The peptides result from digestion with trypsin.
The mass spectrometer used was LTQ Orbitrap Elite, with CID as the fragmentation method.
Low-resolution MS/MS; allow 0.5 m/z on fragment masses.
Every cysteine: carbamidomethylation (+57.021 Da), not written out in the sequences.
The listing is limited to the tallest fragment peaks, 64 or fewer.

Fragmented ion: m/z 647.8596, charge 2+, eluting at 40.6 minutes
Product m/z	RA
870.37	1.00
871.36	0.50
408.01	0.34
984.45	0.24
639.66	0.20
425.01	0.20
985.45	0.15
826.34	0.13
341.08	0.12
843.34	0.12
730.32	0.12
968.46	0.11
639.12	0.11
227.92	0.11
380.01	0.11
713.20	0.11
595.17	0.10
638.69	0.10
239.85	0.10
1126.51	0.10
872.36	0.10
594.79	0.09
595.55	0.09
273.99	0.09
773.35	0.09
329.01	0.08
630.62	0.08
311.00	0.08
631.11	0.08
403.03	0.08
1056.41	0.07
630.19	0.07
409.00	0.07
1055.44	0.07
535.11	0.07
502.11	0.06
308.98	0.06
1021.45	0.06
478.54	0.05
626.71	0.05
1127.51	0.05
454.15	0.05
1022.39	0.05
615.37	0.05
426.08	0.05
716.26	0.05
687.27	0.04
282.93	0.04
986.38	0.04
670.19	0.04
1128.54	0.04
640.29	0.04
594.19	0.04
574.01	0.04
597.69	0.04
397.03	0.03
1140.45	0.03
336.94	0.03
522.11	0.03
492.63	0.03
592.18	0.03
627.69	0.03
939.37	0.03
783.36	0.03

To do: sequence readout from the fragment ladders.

The precursor ion (m/z 647.8596, charge 2+) has a neutral mass of 1293.705 Da.

y-ion ladder, read starting at the C-terminus, from H2O plus a proton (19.018):
y2 273.99: +254.97 = a gap that may be R + V (this step gives no order)
y3 403.03: +129.04 = E
y4 502.11: +99.08 = V
y5 615.37: +113.26 = L/I
y6 716.26: +100.89 = T
y7 773.35: +57.09 = G
y8 870.37: +97.02 = P
y9 984.45: +114.08 = N
y10 1055.44: +70.99 = A
y11 1126.51: +71.07 = A
MH+ - last y ion: 168.20 = a gap that may be A + P (this step gives no order)

b series, reading in from the N-terminus, initial value a proton (1.007):
b 311.00: +309.99 = a gap that may be F + Y, or M(+15.99) + Y (this step gives no order)
b 425.01: +114.01 = N
b 522.11: +97.10 = P
b 1021.45: +499.34 = a stretch that the mass alone does not identify
Gap from the last b ion to MH+ - H2O: 255.25 = a gap that may be R + V (this step gives no order)

These steps get as far as [gap 168.20]AANPGTLVE[gap 254.97], leaving the gaps open. L stands for leucine or isoleucine, which have the same mass.

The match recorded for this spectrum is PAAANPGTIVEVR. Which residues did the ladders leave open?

168.20 = PA (calculated 168.090)
254.97 = VR (calculated 255.170)
The whole peptide comes to 1293.704 Da, against 1293.705 measured.

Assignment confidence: 0.99
Identified fragments:
870.37 → y8
871.36 → y8 13C
408.01 → b5-NH3
984.45 → y9
425.01 → b5
985.45 → y9 13C
638.69 → p-H2O++
1126.51 → y11
273.99 → y2
773.35 → y7
311.00 → b4
403.03 → y3
409.00 → b5-NH3 13C
1055.44 → y10
502.11 → y4
1021.45 → b11
1127.51 → y11 13C
1022.39 → b11 13C
615.37 → y5
426.08 → b5 13C
716.26 → y6
397.03 → a5
522.11 → b6
492.63 → y9++